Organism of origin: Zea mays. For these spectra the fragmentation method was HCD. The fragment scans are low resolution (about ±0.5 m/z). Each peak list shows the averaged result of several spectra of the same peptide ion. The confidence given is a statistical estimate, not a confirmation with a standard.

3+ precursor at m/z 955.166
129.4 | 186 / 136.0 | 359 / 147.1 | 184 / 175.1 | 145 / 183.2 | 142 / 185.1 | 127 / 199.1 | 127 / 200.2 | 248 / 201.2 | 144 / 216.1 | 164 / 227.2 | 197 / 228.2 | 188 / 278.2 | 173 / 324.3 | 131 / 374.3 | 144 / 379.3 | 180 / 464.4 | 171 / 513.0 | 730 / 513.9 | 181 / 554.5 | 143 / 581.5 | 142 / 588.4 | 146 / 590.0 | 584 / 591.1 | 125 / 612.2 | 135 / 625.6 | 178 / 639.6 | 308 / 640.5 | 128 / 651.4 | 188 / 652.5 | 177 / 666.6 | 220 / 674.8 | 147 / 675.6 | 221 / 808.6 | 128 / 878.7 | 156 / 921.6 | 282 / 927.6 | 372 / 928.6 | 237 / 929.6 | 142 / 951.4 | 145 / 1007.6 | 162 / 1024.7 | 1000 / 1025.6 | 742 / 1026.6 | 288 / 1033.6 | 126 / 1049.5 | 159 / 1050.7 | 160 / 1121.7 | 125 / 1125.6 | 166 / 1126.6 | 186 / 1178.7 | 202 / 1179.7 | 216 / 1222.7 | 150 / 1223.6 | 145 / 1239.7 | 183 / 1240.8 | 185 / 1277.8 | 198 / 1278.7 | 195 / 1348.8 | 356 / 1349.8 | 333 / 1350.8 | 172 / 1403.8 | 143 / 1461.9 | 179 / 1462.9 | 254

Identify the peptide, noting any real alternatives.
1. NLNSLEHLQEVAIYNTPPEIVDNIK | 0.99

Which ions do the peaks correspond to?
136.0: Imm-Y
147.1: y1
200.2: a2
324.3: b3-H2O
374.3: y3
464.4: y8(2+)
513.0: y9(2+)
588.4: y5
590.0: b10(2+)
639.6: b11(2+)
674.8: b12(2+)
808.6: b7
921.6: b8
927.6: y8
928.6: y8+i
1007.6: y9-NH3
1024.7: y9
1025.6: y9+i
1049.5: b9
1125.6: y10
1178.7: b10
1222.7: y11-NH3
1223.6: y11-NH3+i
1239.7: y11
1277.8: b11
1278.7: b11+i
1348.8: b12
1349.8: b12+i
1461.9: b13